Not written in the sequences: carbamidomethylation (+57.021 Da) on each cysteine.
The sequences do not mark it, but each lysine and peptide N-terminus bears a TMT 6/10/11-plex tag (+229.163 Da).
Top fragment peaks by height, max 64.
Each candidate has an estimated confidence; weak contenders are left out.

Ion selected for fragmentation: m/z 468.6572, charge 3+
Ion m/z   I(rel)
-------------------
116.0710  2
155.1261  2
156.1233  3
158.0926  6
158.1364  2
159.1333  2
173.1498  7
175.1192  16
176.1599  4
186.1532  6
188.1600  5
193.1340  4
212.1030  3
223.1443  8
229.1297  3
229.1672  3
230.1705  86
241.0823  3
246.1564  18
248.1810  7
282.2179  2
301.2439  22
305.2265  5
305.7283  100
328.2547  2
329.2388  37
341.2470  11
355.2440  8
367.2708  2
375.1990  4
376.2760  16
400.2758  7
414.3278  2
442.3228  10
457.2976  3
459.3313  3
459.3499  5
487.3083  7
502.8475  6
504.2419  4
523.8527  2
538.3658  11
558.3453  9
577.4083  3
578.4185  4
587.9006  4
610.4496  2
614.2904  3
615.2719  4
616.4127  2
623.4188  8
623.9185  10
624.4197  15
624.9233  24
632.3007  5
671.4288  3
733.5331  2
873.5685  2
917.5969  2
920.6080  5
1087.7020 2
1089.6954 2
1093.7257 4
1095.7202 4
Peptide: VASAIKK
How sure: 0.99
Lower-ranked matches: none
Theoretical neutral mass: 1402.9480 Da | Error: +1.2 ppm | Share of listed intensity explained: 37% | Cleavages seen: 6 of 6 | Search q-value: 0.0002 | Observed mass: 1402.950 Da | Order taken from the database: none
Fragment ions: intact tag = 230.1705, b1 = 329.2388, a1 = 301.2439, y1 = 376.2760, y6 2+ = 538.3658, b4 = 558.3453, b2 = 400.2758, b3 = 487.3083, y5 2+ = 502.8475, b5 = 671.4288, y4 2+ = 459.3313, y2 2+ = 367.2708, y2 = 733.5331

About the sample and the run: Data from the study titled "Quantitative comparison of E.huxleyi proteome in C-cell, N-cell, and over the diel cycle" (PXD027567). The sample was obtained from Emiliania huxleyi. Digest: trypsin. The mass spectrometer used was Q Exactive HF, with HCD as the fragmentation method.